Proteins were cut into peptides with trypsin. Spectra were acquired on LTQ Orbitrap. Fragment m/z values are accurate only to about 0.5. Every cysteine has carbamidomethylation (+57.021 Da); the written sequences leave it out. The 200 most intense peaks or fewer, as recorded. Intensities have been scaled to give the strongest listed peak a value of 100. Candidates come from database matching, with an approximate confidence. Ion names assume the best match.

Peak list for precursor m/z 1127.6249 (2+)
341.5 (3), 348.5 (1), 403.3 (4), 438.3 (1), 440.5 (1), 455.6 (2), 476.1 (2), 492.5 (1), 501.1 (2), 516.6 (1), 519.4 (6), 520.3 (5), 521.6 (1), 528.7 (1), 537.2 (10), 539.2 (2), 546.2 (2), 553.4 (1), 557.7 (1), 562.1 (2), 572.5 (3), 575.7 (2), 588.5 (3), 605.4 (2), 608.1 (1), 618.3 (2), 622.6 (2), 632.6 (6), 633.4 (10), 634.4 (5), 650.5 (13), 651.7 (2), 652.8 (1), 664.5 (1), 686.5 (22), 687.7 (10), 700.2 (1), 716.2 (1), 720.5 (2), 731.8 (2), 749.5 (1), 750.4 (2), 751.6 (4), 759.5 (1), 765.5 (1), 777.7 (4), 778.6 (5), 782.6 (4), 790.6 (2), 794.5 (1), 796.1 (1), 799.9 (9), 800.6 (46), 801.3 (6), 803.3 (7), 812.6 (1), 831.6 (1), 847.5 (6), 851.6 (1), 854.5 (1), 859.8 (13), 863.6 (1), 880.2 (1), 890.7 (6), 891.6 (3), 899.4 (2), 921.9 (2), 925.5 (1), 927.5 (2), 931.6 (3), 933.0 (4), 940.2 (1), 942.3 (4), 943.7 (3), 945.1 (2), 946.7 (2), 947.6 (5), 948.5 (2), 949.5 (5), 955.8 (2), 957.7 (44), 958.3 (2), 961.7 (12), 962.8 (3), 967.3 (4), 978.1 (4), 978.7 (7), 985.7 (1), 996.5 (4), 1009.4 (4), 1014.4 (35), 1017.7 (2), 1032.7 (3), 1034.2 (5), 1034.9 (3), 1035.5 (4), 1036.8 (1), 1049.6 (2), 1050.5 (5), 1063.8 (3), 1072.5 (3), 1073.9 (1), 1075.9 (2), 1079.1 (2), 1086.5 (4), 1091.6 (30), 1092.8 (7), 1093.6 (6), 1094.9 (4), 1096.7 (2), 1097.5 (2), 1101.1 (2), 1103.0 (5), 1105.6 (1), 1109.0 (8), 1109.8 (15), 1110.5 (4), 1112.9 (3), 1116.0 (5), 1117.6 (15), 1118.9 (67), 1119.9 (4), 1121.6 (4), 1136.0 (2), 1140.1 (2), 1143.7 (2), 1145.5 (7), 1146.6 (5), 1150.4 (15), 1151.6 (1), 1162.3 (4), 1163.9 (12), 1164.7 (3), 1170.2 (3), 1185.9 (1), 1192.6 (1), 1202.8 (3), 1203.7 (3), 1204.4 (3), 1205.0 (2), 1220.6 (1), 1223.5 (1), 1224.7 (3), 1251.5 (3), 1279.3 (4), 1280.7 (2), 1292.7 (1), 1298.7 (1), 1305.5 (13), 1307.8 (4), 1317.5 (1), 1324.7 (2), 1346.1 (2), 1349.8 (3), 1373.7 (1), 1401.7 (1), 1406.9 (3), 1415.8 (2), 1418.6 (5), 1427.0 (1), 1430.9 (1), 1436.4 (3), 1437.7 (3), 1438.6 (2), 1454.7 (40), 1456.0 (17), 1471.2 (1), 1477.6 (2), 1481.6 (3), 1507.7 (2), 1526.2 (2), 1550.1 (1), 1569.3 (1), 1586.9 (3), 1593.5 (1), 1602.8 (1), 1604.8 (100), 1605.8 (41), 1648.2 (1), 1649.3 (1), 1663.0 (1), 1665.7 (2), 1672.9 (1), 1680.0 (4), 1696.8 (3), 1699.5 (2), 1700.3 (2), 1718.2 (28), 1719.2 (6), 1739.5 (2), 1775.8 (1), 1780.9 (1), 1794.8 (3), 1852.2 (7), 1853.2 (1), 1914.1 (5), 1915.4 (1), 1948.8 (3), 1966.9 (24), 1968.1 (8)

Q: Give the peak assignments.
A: 403.3 -> y3, 800.6 -> y7, 947.6 -> y8, 1091.6 -> y10, 1305.5 -> y12, 1406.9 -> y13, 1507.7 -> y14, 1604.8 -> y15, 1718.2 -> y16, 859.8 -> y16²⁺, 1914.1 -> y18, 957.7 -> y18²⁺, 1014.4 -> y19²⁺, 537.2 -> b5, 650.5 -> b6, 949.5 -> b9, 1163.9 -> b11, 1307.8 -> b13, 1454.7 -> b14, 1680.0 -> b16, 1852.2 -> b18, 1966.9 -> b19, 686.5 -> y6-NH3, 1586.9 -> y15-H2O, 519.4 -> b5-H2O, 633.4 -> b6-NH3, 931.6 -> b9-H2O, 1032.7 -> b10-H2O, 1202.8 -> b12-H2O, 1118.9 -> precursor-H2O²⁺, 634.4 -> b6-NH3+i, 687.7 -> y6-NH3+i, 948.5 -> y8+i, 1092.8 -> y10+i, 1164.7 -> b11+i, 1605.8 -> y15+i, 1719.2 -> y16+i, 1853.2 -> b18+i

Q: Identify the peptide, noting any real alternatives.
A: LNLPVLPTTTIGSFPQTADLR [0.99]

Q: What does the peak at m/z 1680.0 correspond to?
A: Peak m/z 1680.0 -> b16: the first 16 residues (LNLPVLPTTTIGSFPQ), charge 1+.

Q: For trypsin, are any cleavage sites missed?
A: The peptide contains none.

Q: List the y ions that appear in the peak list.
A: y3, y7, y8, y10, y12, y13, y14, y15, y16, y18 and y19.